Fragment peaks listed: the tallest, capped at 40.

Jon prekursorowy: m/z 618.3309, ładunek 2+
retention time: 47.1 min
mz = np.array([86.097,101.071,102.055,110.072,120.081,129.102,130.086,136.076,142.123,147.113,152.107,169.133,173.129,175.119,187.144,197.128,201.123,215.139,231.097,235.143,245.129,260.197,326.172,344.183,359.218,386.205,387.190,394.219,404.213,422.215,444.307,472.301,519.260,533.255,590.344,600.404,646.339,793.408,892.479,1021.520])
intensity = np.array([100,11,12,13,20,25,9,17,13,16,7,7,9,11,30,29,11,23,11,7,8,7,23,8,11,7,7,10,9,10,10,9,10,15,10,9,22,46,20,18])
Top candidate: LTEVFLEQEK 99%
Modified residues: none
Calculated monoisotopic mass: 1234.6445 Da
Precursor mass error: +2.2 ppm
Stretches of unproven order: L1-T2, Q8-E9
What each peak is: 147.113 y1, 404.213 y3, 533.255 y4, 646.339 y5, 793.408 y6, 892.479 y7, 1021.520 y8, 215.139 b2, 344.183 b3, 129.102 y1-H2O, 130.086 y1-NH3, 386.205 y3-H2O, 387.190 y3-NH3, 197.128 b2-H2O, 326.172 b3-H2O, 187.144 a2, 231.097 internal TE, 86.097 L/I immonium, 101.071 Q immonium, 102.055 E immonium, 120.081 F immonium

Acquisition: organism=Maribacter sp. MAR_2009_72. Enzymatic digestion was performed using trypsin. MS instrument: Q Exactive HF | fragmentation: HCD.